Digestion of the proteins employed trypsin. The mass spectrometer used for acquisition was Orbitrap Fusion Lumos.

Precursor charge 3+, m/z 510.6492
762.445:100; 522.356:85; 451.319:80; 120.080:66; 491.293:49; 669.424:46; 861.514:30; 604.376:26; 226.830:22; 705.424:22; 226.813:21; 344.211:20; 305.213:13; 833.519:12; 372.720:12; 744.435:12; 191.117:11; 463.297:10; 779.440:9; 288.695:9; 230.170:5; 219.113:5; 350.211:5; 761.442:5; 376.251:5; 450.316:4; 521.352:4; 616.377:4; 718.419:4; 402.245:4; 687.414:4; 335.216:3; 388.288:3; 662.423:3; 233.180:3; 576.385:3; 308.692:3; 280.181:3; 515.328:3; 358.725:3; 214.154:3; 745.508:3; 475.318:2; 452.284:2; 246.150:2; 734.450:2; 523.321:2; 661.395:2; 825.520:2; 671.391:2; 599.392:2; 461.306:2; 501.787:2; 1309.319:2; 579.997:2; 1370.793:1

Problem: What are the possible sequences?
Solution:
1) [TMTpro]-WLTGVFAK[TMTpro] [0.99]

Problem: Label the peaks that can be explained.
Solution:
762.445  b4
522.356  y2
451.319  y1
120.080  immonium F
491.293  b1
669.424  y3
861.514  b5
604.376  b2
705.424  b3
305.213  whole tag
833.519  a5
744.435  b4-H2O
191.117  internal FA-CO
463.297  a1
219.113  internal FA
687.414  b3-H2O
335.216  y3^2
576.385  a2
734.450  a4
825.520  y5

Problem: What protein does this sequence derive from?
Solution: Lipid-A-disaccharide synthase (lpxB, Q6MMX5), residues 295 to 302.

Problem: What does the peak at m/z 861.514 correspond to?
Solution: At m/z 861.514: b5, corresponding to the first 5 residues (WLTGV), charge 1+.

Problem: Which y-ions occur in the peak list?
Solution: y1, y2, y3 and y5.

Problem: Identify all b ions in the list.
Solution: b1, b2, b3, b4 and b5.